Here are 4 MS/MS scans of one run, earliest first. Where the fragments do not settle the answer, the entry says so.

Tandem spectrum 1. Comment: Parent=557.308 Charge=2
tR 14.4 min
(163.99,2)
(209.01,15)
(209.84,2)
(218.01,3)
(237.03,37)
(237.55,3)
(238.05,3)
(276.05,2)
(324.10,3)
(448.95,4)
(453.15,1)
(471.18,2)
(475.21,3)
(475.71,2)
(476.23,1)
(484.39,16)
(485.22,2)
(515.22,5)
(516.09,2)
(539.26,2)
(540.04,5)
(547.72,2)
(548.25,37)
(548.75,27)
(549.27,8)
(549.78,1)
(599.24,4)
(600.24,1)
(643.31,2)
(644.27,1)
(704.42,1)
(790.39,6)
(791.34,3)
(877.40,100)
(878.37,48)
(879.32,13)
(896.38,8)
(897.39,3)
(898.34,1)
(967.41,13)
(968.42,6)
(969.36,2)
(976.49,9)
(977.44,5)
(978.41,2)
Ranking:
1. HVSCLLKGEK - 98%
PTMs: none; Molecular formula: C48H84N14O14S; Intensity explained: 71%; Specificity: one end was not made by the enzyme
Fragment matches: 877.40 (y_8); 878.37 (y_8 isotope); 548.25 (p-H2O^2); 237.03 (b_2); 484.39 (b_9^2); 209.01 (a_2); 967.41 (b_9); 976.49 (y_9); 968.42 (b_9 isotope); 790.39 (y_7); 977.44 (y_9 isotope); 791.34 (y_7 isotope); 324.10 (b_3); 276.05 (y_2)

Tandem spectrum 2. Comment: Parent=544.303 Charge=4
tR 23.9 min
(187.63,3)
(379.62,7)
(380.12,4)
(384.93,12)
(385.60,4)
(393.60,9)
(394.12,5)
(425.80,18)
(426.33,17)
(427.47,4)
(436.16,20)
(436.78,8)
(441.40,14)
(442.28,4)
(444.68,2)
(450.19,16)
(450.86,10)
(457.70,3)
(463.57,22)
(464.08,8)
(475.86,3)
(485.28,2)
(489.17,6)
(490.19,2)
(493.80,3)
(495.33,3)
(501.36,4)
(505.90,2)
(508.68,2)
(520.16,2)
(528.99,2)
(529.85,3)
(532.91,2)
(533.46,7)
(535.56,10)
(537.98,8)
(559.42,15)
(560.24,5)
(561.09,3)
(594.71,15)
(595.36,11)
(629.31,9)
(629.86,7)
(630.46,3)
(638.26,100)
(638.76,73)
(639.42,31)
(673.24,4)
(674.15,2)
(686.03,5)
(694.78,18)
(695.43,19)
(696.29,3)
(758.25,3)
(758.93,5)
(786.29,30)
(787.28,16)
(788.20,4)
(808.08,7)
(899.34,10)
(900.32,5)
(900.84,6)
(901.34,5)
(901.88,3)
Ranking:
1. PEFVLSLLEKMQTQEILR - 70%
Fragment matches: 638.26 (y_10^2); 786.29 (b_7); 694.78 (y_11^2); 787.28 (b_7 isotope); 899.34 (b_8); 629.31 (y_10-H2O^2); 758.93 (b_13^2); 900.32 (b_8 isotope); 673.24 (b_6); 674.15 (b_6 isotope)

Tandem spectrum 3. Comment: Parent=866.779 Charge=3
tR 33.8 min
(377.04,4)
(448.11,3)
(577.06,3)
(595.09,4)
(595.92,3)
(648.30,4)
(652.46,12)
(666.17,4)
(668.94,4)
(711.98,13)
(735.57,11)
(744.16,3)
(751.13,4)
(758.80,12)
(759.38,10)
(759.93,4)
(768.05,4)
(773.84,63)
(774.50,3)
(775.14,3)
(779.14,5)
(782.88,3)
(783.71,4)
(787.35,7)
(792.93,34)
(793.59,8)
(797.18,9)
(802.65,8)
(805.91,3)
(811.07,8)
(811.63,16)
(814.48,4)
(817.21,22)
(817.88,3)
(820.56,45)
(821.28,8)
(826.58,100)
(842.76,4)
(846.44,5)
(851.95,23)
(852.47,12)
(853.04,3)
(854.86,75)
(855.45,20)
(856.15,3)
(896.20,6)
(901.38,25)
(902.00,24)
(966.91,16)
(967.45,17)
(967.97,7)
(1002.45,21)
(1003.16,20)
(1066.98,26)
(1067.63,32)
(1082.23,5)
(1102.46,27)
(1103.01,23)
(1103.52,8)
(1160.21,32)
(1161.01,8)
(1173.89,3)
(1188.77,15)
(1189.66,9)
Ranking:
1. TIDRLAGKPTHINVSVVMAEADGTC - 99%
PTMs: none; Molecular formula: C109H184N32O37S2; Intensity explained: 53%; Specificity: one end was not made by the enzyme
Fragment matches: 826.58 (b_24^3); 773.84 (y_15^2 or b_22^3); 792.93 (b_23^3); 1160.21 (b_22^2); 1102.46 (b_21^2); 1066.98 (b_20^2); 901.38 (b_17^2); 851.95 (b_16^2); 1002.45 (b_19^2); 855.45 (b_8); 967.45 (b_18^2); 1188.77 (b_23^2); 711.98 (b_20^3); 758.80 (b_14^2); 652.46 (b_12^2 or b_6-H2O); 735.57 (b_21^3); 797.18 (y_8); 802.65 (b_15^2); 896.20 (y_9); 377.04 (y_4-H2O); 666.17 (y_7); 595.09 (y_6); 448.11 (y_5-H2O)

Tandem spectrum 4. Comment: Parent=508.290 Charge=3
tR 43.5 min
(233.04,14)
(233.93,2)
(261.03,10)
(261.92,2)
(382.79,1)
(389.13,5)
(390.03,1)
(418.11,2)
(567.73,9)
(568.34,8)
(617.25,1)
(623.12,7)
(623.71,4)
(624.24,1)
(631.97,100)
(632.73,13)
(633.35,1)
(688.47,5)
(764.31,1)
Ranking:
1. FIQLWAFDAVKGK - 90%
PTMs: none; Molecular formula: C75H111N17O17; Intensity explained: 76%; Specificity: one end was not made by the enzyme
Fragment matches: 631.97 (y_11^2); 233.04 (a_2); 261.03 (b_2); 567.73 (y_10^2); 389.13 (b_3); 764.31 (y_7); 617.25 (y_6); 390.03 (b_3 isotope)

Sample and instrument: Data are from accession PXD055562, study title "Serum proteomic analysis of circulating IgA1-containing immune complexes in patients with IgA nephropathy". The sample was taken from Homo sapiens. Protein digestion was performed with trypsin. Instrument for these spectra: LTQ Orbitrap Velos. Low-resolution MS/MS; allow 0.5 m/z on fragment masses.